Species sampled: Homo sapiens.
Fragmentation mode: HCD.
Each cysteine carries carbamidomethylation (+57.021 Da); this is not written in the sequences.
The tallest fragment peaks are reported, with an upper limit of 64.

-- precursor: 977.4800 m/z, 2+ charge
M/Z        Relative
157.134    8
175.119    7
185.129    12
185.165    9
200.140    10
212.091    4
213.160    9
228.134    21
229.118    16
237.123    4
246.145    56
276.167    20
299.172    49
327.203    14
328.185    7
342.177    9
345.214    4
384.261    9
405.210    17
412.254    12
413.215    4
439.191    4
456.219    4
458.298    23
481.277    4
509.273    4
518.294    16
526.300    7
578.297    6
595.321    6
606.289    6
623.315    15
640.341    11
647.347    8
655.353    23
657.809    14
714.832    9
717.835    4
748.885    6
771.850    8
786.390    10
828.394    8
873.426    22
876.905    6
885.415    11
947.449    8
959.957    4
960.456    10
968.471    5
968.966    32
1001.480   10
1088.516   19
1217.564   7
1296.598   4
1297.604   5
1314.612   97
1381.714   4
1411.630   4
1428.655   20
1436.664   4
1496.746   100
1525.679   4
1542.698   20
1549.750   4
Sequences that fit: {"AINLNNPESQSMHLETR": "confident"}
Mods: none
Calculated monoisotopic mass: 1952.9374 Da
Error: +4.1 ppm
Matched intensity: 64%
Bonds covered: 15 of 16
Protein match: Eukaryotic translation initiation factor 3 subunit A (EIF3A, Q14152)
Position in protein: 217-233
Organism: Homo sapiens
Fragment annotation: 175.119: y1, 276.167: y2, 405.210: y3, 518.294: y4, 655.353: y5, 786.390: y6, 873.426: y7, 1001.480: y8, 1088.516: y9, 1217.564: y10, 1314.612: y11, 657.809: y11^2, 1428.655: y12, 714.832: y12^2, 1542.698: y13, 771.850: y13^2, 828.394: y14^2, 885.415: y15^2, 185.129: b2, 299.172: b3, 412.254: b4, 526.300: b5, 640.341: b6, 1436.664: b13, 1549.750: b14, 1296.598: y11-H2O, 1411.630: y12-NH3, 1525.679: y13-NH3, 876.905: y15-NH3^2, 509.273: b5-NH3, 623.315: b6-NH3, 157.134: a2, 384.261: a4, 968.471: precursor-H2O^2, 968.966: precursor-NH3^2, 200.140: internal IN-CO, 228.134: internal IN, 342.177: internal NLN, 456.219: internal NLNN, 1297.604: y11-H2O+i